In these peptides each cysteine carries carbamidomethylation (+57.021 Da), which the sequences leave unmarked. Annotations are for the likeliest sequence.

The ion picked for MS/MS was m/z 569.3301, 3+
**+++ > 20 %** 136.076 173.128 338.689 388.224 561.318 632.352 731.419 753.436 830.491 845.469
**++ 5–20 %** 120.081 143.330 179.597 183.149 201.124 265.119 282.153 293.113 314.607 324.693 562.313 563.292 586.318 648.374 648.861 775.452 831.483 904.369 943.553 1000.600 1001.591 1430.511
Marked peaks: 561.318 y4; 632.352 y5; 731.419 y6; 830.491 y7; 1000.600 y9; 648.374 y12²⁺; 753.436 y14²⁺; 201.124 b2; 173.128 a2; 563.292 int PLSAHG
Interpretation: SLPLSAHGIVVAWLSR (0.90)
PTMs: none
Error: +0.6 ppm
Intensity explained: 56%
Bonds covered: 7 of 15
Protein match: Ribosomal biogenesis protein LAS1L (LAS1L, Q9Y4W2)
Organism: Homo sapiens
Measured neutral mass: 1704.968 Da
Residues the ladder does not order: S1-L2, P3-L4, S5-H7, G8-I9, W13-R16

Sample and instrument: The origin of the sample is Homo sapiens. Recorded for this sample: run type: fraction series; strain: Hep3B; material: cells; health: hepatocellular carcinoma; method: Q Exactive, data-dependent LC-MS/MS; fraction: fraction 24. Fragmented by HCD.